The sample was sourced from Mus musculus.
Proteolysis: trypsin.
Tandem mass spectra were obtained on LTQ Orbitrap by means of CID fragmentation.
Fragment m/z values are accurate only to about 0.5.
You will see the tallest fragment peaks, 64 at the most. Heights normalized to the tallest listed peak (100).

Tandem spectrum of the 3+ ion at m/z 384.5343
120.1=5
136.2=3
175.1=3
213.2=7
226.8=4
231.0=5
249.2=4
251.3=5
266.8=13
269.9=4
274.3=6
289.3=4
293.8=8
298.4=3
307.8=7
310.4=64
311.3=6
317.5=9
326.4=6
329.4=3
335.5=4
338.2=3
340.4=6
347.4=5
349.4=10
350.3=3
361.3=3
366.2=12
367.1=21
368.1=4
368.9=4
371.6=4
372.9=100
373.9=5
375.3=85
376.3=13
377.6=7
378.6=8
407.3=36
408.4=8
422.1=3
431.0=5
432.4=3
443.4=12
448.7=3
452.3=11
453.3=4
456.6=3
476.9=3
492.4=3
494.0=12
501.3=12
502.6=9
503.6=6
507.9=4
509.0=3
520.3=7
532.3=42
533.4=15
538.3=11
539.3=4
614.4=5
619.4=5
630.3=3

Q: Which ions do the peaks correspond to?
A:
y1	175.1
y2	274.3
y3	375.3
y4	538.3
y7²⁺	452.3
y8²⁺	502.6
b2	249.2
b4	501.3
b5	614.4
y5-H2O²⁺	317.5
y7-H2O²⁺	443.4
y8-H2O²⁺	494.0
immonium Y	136.2
y3+i	376.3
y4+i	539.3

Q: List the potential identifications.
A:
1. FTHDLYTVR (confident)